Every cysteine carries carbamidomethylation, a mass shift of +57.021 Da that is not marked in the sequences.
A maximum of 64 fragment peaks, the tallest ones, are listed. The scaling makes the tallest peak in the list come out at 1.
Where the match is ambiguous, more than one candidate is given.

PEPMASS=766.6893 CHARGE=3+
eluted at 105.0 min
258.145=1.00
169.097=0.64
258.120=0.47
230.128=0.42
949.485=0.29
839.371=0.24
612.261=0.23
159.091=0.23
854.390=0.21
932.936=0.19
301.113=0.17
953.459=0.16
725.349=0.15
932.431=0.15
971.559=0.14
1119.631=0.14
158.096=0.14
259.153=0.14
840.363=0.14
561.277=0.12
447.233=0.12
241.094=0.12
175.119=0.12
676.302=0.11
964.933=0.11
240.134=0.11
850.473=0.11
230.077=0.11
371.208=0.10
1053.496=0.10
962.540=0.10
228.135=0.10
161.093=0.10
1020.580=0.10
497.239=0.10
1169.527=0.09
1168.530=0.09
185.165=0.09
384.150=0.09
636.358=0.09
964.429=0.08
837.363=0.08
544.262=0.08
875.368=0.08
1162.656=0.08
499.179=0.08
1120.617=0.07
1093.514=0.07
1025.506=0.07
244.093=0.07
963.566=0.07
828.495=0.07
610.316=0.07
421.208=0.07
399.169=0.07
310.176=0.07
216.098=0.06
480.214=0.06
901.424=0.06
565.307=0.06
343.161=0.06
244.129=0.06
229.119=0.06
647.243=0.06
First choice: WALPGPM[Oxidation]TM[Oxidation]IDTLYDNHYK (high)
PTMs: oxidation on M7 and oxidation on M9 | Error: -1.6 ppm | Intensity explained: 30% | Bond coverage: 9 of 18 | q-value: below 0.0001 | Protein: 5-methyltetrahydropteroyltriglutamate-homocysteine methyltransferase (metE, Q1LD42) | Position in protein: 129-147 | Species: Cupriavidus metallidurans | Measured neutral mass: 2297.046 Da | Residues the ladder does not order: W1-A2, P4-I10, T12-L13, Y18-K19
What each peak is: 310.176: y2 | 447.233: y3 | 561.277: y4 | 676.302: y5 | 839.371: y6 | 1053.496: y8 | 1168.530: y9 | 964.429: y16++ | 258.120: b2 | 371.208: b3 | 932.431: y16-CH4SO++ | 230.128: a2 | 399.169: int. PGPM[Oxidation] | 159.091: immonium W | 932.936: y16-CH4SO++ isotope | 964.933: y16++ isotope | 1169.527: y9 isotope
Another precursor seems to contribute: DPDGNLIEVASYPAA/2 at m/z 766.37, with 161.093: y2 | 258.145: y3 | 421.208: y4 | 499.179: b5 | 612.261: b6 | 725.349: b7 | 854.390: b8 | 953.459: b9

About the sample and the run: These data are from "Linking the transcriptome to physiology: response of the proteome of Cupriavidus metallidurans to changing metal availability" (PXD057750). The biological material was derived from Cupriavidus metallidurans CH34. Sample conditions: medium: Tris-buffered mineral salt medium with sodium gluconate. Proteins were digested with trypsin. Fragmentation by HCD; spectra measured on Orbitrap Exploris 480.